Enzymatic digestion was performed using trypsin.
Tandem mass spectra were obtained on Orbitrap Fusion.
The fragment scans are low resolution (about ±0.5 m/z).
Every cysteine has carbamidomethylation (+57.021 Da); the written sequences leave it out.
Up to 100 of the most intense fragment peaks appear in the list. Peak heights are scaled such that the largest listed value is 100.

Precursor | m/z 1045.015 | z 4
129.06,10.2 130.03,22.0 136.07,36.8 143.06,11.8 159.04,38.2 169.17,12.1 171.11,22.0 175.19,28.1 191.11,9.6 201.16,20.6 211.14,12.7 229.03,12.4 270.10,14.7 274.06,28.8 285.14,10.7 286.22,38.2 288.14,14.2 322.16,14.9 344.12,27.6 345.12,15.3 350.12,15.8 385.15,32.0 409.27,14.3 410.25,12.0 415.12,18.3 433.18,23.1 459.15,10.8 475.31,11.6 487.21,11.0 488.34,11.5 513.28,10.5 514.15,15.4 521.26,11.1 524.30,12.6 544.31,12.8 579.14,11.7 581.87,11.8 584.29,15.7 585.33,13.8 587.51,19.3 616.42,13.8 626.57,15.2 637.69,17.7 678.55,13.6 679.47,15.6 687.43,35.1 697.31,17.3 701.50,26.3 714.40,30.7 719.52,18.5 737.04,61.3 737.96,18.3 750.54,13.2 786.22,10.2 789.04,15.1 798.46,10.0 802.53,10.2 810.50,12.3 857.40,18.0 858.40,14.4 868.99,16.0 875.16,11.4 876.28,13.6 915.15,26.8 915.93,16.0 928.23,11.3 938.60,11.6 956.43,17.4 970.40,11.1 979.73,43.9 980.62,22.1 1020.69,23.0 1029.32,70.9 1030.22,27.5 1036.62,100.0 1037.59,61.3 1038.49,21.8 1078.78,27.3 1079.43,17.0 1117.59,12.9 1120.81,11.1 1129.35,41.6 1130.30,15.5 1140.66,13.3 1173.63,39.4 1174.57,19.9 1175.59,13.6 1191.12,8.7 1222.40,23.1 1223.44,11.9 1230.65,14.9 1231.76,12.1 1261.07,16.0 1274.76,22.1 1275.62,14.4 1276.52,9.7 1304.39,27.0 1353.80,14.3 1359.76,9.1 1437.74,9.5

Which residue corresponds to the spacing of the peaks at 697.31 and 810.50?
The interval measures 113.19 and matches leucine or isoleucine (L/I), residue mass 113.08.

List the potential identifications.
VADIDLFDHM[Oxidation]NNAVYWTVVEDYLYTHPELLAQPLR (prob. 99%)

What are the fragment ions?
136.07 = immonium Y; 143.06 = a2; 159.04 = immonium W; 171.11 = b2; 175.19 = y1; 286.22 = b3; 288.14 = y2; 385.15 = y3; 513.28 = y4; 514.15 = b5 or b9++; 584.29 = y5; 587.51 = b10++ or y10++; 679.47 = y6-H2O; 697.31 = y6; 701.50 = b12++; 719.52 = y12++ or y18+++; 737.04 = b13++; 810.50 = y7; 915.15 = y15++; 979.73 = y16++; 1029.32 = y17++; 1036.62 = y9; 1037.59 = y9 iso1; 1078.78 = y18++; 1129.35 = y19++; 1173.63 = y10 or b10; 1274.76 = y11; 1275.62 = y11 iso1; 1437.74 = y12

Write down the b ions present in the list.
b2, b3, b12 and b13.

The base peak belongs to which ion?
The ion y9 accounts for m/z 1036.62: the last 9 residues (PELLAQPLR), charge 1+.

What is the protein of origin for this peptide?
Acyl-ACP thioesterase superfamily protein (MSMEG_0909, A0QQX4), residues 189 to 223 (shared; other genes: 1).

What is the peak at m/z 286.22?
That peak, m/z 286.22, is b3: the first 3 residues (VAD), charge 1+.